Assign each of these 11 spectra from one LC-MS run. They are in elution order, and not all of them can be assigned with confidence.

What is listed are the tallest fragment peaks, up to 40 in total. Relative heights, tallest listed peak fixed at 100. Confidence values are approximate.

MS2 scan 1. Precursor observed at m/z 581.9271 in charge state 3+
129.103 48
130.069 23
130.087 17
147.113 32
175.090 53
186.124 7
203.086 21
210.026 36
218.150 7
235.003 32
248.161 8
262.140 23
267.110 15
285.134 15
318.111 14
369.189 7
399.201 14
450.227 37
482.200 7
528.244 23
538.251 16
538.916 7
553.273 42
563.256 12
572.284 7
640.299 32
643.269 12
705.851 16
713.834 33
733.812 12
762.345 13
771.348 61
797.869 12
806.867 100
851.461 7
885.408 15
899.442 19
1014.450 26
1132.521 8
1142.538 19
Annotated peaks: 129.103 y1-H2O; 130.087 y1-NH3; 147.113 y1; 175.090 a2; 203.086 b2; 262.140 y2; 267.110 int EH; 285.134 int FH; 318.111 b3; 399.201 y3; 528.244 y4; 538.251 y13+++; 563.256 y9-NH3++; 640.299 y10++; 643.269 y5; 713.834 y11++; 762.345 y12-H2O++; 771.348 y12++; 797.869 y13-H2O++; 806.867 y13++; 885.408 y7; 1014.450 y8; 1142.538 y9
Peptide call: MADFHKEELDEHDK
Match confidence: confident
Share of listed intensity explained: 69%
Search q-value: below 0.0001
Source protein: Thyroid hormone receptor-associated protein 3 (Thrap3, Q569Z6)
Precursor neutral mass: 1742.759 Da

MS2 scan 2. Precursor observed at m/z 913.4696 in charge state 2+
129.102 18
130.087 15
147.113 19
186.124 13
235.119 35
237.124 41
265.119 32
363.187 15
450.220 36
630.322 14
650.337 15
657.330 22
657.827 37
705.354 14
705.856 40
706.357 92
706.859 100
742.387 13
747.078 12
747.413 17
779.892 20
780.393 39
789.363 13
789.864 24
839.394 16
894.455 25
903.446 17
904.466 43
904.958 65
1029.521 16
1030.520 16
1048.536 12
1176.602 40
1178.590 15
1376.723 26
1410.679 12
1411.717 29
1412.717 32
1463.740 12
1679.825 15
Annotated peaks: 129.102 y1-H2O; 130.087 y1-NH3; 147.113 y1; 186.124 a2; 363.187 y3; 450.220 y4; 630.322 b11-H2O++; 650.337 y6; 742.387 y13++; 904.466 p-H2O++; 904.958 p-NH3++; 1030.520 b9-H2O; 1048.536 b9; 1176.602 b10; 1376.723 b12; 1463.740 b13; 1679.825 b15
Peptide call: NVESTRTFLQTVSSEK
Match confidence: fairly confident
Share of listed intensity explained: 35%
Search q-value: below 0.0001
Source protein: Large ribosomal subunit protein mL53 (Mrpl53, Q9D1H8)
Precursor neutral mass: 1824.925 Da

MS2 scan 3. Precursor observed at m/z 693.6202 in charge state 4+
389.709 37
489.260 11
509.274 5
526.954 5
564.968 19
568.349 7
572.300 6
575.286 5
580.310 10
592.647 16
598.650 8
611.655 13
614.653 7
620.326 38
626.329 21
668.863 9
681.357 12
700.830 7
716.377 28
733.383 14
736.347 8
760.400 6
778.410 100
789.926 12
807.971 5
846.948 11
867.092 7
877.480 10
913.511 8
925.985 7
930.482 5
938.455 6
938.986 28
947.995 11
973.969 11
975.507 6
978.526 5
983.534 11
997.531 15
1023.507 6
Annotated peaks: 389.709 y8++; 489.260 b12+++; 509.274 y5; 526.954 b13+++; 564.968 b14+++; 575.286 int PTASFA; 580.310 y6; 598.650 b15+++; 668.863 b11++; 681.357 y7; 716.377 b6; 733.383 b12++; 760.400 y8-H2O; 778.410 y8; 789.926 b13++; 846.948 b14++; 877.480 y9; 938.986 b16-H2O++; 947.995 b16++; 978.526 y10; 997.531 b17++
Peptide call: VMRTIDDRIVHELNTTVPTASFAGK
Match confidence: fairly confident
Share of listed intensity explained: 65%
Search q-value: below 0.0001
Source protein: Protein MIX23 (Mix23, Q8R3Q6)
Precursor neutral mass: 2770.452 Da

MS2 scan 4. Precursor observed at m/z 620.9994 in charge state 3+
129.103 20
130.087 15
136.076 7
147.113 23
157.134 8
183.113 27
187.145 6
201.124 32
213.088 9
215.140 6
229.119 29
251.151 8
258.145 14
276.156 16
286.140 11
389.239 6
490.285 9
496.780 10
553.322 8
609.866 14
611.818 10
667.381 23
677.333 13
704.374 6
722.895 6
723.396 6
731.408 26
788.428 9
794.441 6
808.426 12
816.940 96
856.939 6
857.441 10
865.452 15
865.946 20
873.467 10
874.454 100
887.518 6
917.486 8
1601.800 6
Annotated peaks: 129.103 y1-H2O; 130.087 y1-NH3; 147.113 y1; 187.145 int TL-CO; 201.124 a2; 215.140 int TL; 229.119 b2; 258.145 a3; 276.156 y2; 286.140 b3; 389.239 y3; 490.285 y4; 496.780 y8++; 553.322 y9++; 609.866 y10++; 667.381 y11++; 722.895 y12-NH3++; 723.396 y12-NH3++ iso1; 731.408 y12++; 788.428 y13++; 808.426 y14-NH3++; 816.940 y14++; 865.452 y15-H2O++; 865.946 y15-NH3++; 874.454 y15++
Peptide call: LDGNQDLIRFAQTLEK
Match confidence: confident
Share of listed intensity explained: 79%
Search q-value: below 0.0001
Source protein: Isocitrate dehydrogenase [NADP], mitochondrial (Idh2, P54071)
Precursor neutral mass: 1859.976 Da

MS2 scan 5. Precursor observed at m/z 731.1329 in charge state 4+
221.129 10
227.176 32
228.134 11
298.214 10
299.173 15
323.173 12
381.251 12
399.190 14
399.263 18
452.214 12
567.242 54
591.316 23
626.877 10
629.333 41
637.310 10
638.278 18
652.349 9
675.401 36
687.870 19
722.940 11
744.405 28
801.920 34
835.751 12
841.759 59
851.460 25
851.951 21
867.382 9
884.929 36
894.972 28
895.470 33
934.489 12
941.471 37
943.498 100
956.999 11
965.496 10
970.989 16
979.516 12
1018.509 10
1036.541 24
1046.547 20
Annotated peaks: 227.176 b2; 228.134 int NI; 298.214 b3; 299.173 int IAN; 323.173 int PPQ; 381.251 b4-H2O; 399.190 int PSVD; 399.263 b4; 452.214 y8-NH3++; 567.242 int PPQED; 591.316 y5; 629.333 y17+++; 638.278 int PPQEDA; 652.349 y11++; 687.870 y12++; 744.405 y13++; 801.920 y14++; 841.759 y23+++; 851.460 y15++; 894.972 y16++; 895.470 y16++ iso1; 934.489 y17-H2O++; 943.498 y17++; 965.496 b9; 1036.541 b10
Peptide call: ILATPPQEDAPSVDIANIRMPTPPSYK
Match confidence: fairly confident
Share of listed intensity explained: 72%
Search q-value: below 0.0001
Source protein: Transketolase (Tkt, P40142)
Precursor neutral mass: 2920.502 Da

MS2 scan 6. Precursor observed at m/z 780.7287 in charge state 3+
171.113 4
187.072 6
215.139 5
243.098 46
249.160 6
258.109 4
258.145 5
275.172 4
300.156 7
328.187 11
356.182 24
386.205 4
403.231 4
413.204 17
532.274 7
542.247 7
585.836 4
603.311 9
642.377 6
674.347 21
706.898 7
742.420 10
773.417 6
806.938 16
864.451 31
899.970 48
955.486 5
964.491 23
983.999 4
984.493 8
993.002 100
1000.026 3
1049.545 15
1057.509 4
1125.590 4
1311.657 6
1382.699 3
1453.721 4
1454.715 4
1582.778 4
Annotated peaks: 171.113 int LG; 187.072 int GE; 243.098 b2; 258.109 int EQ; 258.145 y2-NH3; 275.172 y2; 300.156 int ELG; 328.187 a3; 356.182 b3; 386.205 y3-NH3; 403.231 y3; 413.204 b4; 532.274 y4; 542.247 b5; 585.836 y10++; 603.311 y5; 642.377 y11++; 674.347 y6; 706.898 y12++; 742.420 y13++; 773.417 y7; 806.938 y14++; 864.451 y15++; 899.970 y16++; 955.486 y17-H2O++; 964.491 y17++; 983.999 y18-H2O++; 984.493 y18-NH3++; 993.002 y18++; 1049.545 y19++
Peptide call: [Acetyl]-AELGEADEAELQRLVAAEQQK
Match confidence: confident
Share of listed intensity explained: 92%
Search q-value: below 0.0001
Source protein: Mitochondrial import inner membrane translocase subunit Tim8 B (Timm8b, P62077)
Precursor neutral mass: 2339.164 Da

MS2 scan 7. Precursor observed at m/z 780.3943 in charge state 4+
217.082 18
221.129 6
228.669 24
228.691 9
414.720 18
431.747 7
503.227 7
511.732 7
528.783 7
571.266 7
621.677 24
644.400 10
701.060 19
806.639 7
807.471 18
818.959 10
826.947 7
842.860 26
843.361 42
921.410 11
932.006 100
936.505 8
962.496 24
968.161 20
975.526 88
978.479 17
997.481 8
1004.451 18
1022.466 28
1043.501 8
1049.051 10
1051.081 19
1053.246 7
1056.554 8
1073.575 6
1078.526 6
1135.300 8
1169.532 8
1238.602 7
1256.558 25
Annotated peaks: 217.082 b2; 503.227 b9-NH3++; 511.732 b9++; 621.677 y16+++; 644.400 y6; 807.471 y7; 818.959 y14++; 921.410 b8; 932.006 y16++; 936.505 y8; 968.161 y25+++; 975.526 y17++; 978.479 b17++; 1004.451 b9-H2O; 1022.466 b9; 1049.051 y18++; 1169.532 b10; 1256.558 b11
Peptide call: SEYDRGVNTFSPEGRLFQVEYAIEAIK
Match confidence: fairly confident
Share of listed intensity explained: 60%
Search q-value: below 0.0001
Source protein: Proteasome subunit alpha type-5 (Psma5, Q9Z2U1)
Precursor neutral mass: 3117.548 Da

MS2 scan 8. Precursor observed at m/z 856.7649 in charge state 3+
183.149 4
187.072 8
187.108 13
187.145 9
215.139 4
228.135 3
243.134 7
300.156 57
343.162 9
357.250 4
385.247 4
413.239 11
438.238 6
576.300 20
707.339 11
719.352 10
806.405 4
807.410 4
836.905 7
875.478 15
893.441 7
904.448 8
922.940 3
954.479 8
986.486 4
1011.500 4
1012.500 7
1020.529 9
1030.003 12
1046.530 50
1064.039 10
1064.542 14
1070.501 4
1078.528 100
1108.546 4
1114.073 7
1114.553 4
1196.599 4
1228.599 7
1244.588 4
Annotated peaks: 187.072 int GE; 215.139 int EL-CO; 243.134 int EL; 300.156 b3; 343.162 int TPSG; 385.247 a4; 413.239 b4; 438.238 y9++; 836.905 y15++; 875.478 y9; 893.441 y16++; 986.486 y17++; 1030.003 y18++; 1046.530 y19-CH4SO++; 1078.528 y19++
Peptide call: LGELPSWIM[Oxidation]MRDFTPSGIAGAFR
Match confidence: tentative
Close rivals: LGELPSWIMM[Oxidation]RDFTPSGIAGAFR (tentative)
The site of the modification is ambiguous.
Source protein: ATP synthase F(0) complex subunit f, mitochondrial (Atp5mf, P56135)
Precursor neutral mass: 2567.273 Da

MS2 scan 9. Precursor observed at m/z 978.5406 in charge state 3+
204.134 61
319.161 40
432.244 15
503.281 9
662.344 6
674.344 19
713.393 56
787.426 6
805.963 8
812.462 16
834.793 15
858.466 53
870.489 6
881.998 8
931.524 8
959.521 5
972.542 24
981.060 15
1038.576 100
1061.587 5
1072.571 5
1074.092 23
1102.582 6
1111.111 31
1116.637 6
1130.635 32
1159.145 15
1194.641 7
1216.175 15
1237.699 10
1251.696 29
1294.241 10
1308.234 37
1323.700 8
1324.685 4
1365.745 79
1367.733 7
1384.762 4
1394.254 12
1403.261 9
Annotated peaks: 204.134 y2; 319.161 y3; 432.244 y4; 503.281 y5; 662.344 b13++; 674.344 y7; 713.393 b7; 787.426 y8; 805.963 y16++; 812.462 b8; 858.466 y9; 870.489 y17++; 881.998 b17++; 931.524 b18++; 972.542 p-H2O+++; 981.060 b19++; 1038.576 b20++; 1061.587 y21++; 1072.571 y11; 1074.092 b21++; 1111.111 y22++; 1130.635 b22++; 1159.145 b23++; 1194.641 b12; 1216.175 b24++; 1251.696 b25++; 1308.234 b26++; 1323.700 b13; 1365.745 b27++; 1367.733 y14-NH3; 1384.762 y14; 1394.254 b28++
Peptide call: RTGAIVDVPVGEELLGRVVDALGNAIDGK
Match confidence: confident
Share of listed intensity explained: 92%
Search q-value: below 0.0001
Source protein: ATP synthase F(1) complex subunit alpha, mitochondrial (Atp5f1a, Q03265)
Precursor neutral mass: 2932.600 Da

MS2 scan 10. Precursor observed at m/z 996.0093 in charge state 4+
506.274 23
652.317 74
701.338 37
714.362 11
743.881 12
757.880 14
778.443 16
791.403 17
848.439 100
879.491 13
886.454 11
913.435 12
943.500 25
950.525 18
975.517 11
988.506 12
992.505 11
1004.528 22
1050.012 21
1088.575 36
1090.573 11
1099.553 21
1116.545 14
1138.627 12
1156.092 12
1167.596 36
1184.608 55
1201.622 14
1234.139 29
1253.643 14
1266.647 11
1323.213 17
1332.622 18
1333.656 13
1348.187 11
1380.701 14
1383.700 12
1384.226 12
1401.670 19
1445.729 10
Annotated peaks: 652.317 y6; 701.338 b13++; 714.362 b6; 757.880 b14++; 848.439 y8; 886.454 b8; 992.505 y18++; 1004.528 y10; 1050.012 y19++; 1099.553 y20++; 1116.545 b10; 1156.092 y21++; 1167.596 y11; 1184.608 y22++; 1234.139 y23++; 1266.647 y12; 1348.187 y25++; 1380.701 y13; 1383.700 y26++; 1401.670 b13
Peptide call: WKGENVATTEVADIVGLVDFVEEVNVYGVPVPGHEGR
Match confidence: confident
Share of listed intensity explained: 63%
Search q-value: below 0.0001
Source protein: Long-chain fatty acid transport protein 2 (Slc27a2, O35488)
Precursor neutral mass: 3980.008 Da

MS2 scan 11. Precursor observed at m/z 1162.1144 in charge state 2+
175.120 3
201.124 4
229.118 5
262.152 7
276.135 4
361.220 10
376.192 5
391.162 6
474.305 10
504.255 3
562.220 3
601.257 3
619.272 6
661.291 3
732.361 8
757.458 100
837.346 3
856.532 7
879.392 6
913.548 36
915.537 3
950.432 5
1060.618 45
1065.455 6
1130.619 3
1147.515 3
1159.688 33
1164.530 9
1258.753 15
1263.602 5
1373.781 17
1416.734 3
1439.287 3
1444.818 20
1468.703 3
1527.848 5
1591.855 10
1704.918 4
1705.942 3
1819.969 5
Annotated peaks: 175.120 y1; 201.124 a2; 229.118 b2; 262.152 y2; 276.135 int FQ; 361.220 y3; 376.192 b3; 391.162 int FQD; 474.305 y4; 601.257 b5-H2O; 619.272 b5; 732.361 b6; 757.458 y7; 856.532 y8; 879.392 b7; 913.548 y9; 950.432 b8; 1060.618 y10; 1065.455 b9; 1159.688 y11; 1164.530 b10; 1258.753 y12; 1263.602 b11; 1373.781 y13; 1444.818 y14; 1527.848 y15-CH4SO; 1591.855 y15; 1819.969 y17
Peptide call: DLFQDLM[Oxidation]ADVVFGVPSVIVSR
Match confidence: fairly confident
Share of listed intensity explained: 92%
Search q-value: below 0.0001
Source protein: Carboxylesterase 1D (Ces1d, Q8VCT4)
Precursor neutral mass: 2322.214 Da

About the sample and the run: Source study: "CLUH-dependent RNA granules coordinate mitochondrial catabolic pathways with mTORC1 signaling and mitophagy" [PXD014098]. Species of origin: Mus musculus. The sample: material: primary hepatocytes; genotype: liver-specific Cluh knockout. The protease used was trypsin. Fragment spectra were generated by HCD and measured on Q Exactive.